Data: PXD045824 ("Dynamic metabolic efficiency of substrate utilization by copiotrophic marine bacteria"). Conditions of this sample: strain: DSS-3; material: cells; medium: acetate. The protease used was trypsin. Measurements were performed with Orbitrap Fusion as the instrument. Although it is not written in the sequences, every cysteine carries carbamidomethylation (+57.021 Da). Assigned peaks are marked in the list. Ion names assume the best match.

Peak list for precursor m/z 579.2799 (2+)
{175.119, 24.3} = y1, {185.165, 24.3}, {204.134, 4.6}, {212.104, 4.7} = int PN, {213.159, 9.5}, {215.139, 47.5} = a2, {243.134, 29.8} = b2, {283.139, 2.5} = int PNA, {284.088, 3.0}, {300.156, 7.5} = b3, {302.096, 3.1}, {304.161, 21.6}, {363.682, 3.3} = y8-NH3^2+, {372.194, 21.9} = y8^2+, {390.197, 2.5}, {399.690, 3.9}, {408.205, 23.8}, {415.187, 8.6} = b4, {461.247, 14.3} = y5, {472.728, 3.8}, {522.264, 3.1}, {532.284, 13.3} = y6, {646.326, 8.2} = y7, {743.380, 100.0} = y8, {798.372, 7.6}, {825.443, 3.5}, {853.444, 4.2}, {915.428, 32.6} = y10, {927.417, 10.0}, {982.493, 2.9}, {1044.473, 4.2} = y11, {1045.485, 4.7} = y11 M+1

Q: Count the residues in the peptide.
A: 12 residues.

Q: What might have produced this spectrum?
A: LEGDPNAGGATR - 99%

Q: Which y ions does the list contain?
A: y1, y5, y6, y7, y8, y10 and y11.